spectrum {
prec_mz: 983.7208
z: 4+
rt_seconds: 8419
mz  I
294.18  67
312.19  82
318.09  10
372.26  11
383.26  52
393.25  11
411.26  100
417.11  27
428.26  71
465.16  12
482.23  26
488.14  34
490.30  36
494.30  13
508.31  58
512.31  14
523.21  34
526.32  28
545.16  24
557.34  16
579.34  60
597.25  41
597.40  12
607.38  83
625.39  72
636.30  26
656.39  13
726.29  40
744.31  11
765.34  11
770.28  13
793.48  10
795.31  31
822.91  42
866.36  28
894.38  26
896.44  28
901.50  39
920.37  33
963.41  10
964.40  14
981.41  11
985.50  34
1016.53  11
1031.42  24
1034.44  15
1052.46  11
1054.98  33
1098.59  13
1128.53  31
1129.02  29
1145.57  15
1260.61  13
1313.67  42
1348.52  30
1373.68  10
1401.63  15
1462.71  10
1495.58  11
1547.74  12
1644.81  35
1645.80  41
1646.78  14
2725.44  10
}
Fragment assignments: 372.26: y_3 +KPK, 557.34: y_6 +GGA, 901.50: y_9 +SKE, 1016.53: y_10 +D, 1145.57: y_11 +E, 1260.61: y_12 +D, 1373.68: y_13 +L, 1547.74: y_15 +SS, 1644.81: y_16 +P, 822.91: y_16++, 896.44: y_17++ +F, 636.30: y_18+++ +D, 1054.98: y_20++ +SD, 1128.53: y_21++ +F, 312.19: b_3 +TLP, 526.32: b_5 +TL, 625.39: b_6 +V, 793.48: b_8 +PA, 294.18: b_3-H2O, 508.31: b_5-H2O, 607.38: b_6-H2O, 597.40: a_6, 318.09: internal-SDD, 411.26: internal-PTLV, 465.16: internal-FSDD, 482.23: internal-PPSAE, 579.34: internal-PTLVPA, 597.25: internal-PPSAED, 1645.80: y_16 isotope
Proposed peptide: TLPTLVPAPPSAEDESAFSDDFPSSLDEDSKEGGAKPK
Confidence in the match: 90%
PTMs: none | Elemental formula: C171H263N41O65 | Intensity explained: 56% | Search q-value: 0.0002 | Taxon: Mus musculus | Order not fixed by the main ion series: T1-P3, T4-L5, P7-A8, P9-A17, S19-D20, S30-E32, G33-A35, K36-K38

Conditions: Taxonomy: Mus musculus. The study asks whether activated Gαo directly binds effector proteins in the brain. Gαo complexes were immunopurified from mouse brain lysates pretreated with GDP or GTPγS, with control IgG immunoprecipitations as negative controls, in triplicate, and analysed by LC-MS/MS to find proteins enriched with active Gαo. Whole brain lysate pretreated with GDP or GTPγS; anti-Gαo or control IgG crosslinked-bead IP; short SDS-PAGE gel plug, in-gel trypsin digestion; nanoACQUITY UPLC C18, Q Exactive Plus DDA HCD. The sample: material: whole brain lysate immunoprecipitate; treatment: anti-Gαo IP, GDP; dose: 100 µM nucleotide; extract: gel plug in-gel tryptic digest. Proteolytic enzyme: trypsin. The data come from Q Exactive Plus.